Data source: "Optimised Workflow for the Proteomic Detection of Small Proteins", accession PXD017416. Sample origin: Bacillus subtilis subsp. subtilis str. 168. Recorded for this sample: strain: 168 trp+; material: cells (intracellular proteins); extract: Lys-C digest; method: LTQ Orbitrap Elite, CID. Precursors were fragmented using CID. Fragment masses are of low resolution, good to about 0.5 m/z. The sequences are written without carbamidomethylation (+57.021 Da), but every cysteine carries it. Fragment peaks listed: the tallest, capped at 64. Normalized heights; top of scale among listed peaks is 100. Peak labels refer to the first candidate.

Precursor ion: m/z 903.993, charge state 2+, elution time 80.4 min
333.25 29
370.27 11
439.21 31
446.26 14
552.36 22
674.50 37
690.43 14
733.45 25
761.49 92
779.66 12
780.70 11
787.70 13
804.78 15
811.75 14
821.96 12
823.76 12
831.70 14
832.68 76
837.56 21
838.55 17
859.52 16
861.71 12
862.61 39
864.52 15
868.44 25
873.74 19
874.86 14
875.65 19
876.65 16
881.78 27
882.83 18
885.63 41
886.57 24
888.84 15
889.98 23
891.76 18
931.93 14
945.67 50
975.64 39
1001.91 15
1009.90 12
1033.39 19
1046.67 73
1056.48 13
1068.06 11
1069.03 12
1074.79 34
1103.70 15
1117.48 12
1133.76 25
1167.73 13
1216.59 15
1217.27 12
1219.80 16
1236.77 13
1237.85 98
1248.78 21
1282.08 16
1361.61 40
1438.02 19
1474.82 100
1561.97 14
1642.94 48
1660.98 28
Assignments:
y3	333.25
y4	446.26
y6	674.50
y7	761.49
y8	832.68
y9	945.67
y10	1074.79
y11	1237.85
y13	1438.02
b3	370.27
b6	733.45
b7	862.61
b8	975.64
b9	1046.67
b10	1133.76
b11	1248.78
b12	1361.61
b13	1474.82
b14	1561.97
b15	1660.98
y11-H2O	1219.80
b4-H2O	439.21
b5-H2O	552.36
b15-H2O	1642.94
First choice: [Delta:H(2)C(2)]-TELSIYELASDILSVK (confidence 90%)
Modified residues: an acetaldehyde adduct on the N-terminus
Intensity explained: 60%
Protein: Post-transcriptional regulator ComN (comN, O32049)
Location: 50-65